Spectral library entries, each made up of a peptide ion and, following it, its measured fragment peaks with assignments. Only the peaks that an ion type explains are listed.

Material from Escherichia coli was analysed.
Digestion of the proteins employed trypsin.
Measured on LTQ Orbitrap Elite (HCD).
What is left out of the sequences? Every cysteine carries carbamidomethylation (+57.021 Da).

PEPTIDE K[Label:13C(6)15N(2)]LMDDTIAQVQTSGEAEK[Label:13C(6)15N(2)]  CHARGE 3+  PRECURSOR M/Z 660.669
```text
101.071=29.0% Q immonium
137.117=23.8% y1-H2O
155.127=13.6% y1
200.103=25.7% AQ internal
228.134=13.2% QV internal
284.170=12.0% y2
355.206=21.5% y3
413.219=11.9% b7++
420.203=20.3% y8-H2O++
448.733=20.1% b8++
533.771=11.7% y10-H2O++
541.270=31.6% y5
628.303=45.7% y6
694.334=17.9% b6-H2O
712.341=74.4% b6
729.350=100.0% y7
825.426=94.7% b7
839.396=26.9% y8-H2O
840.385=51.0% y8-NH3
857.407=86.1% y8
896.461=58.3% b8
956.477=60.8% y9
1024.522=66.6% b9
```
Probability: 0.99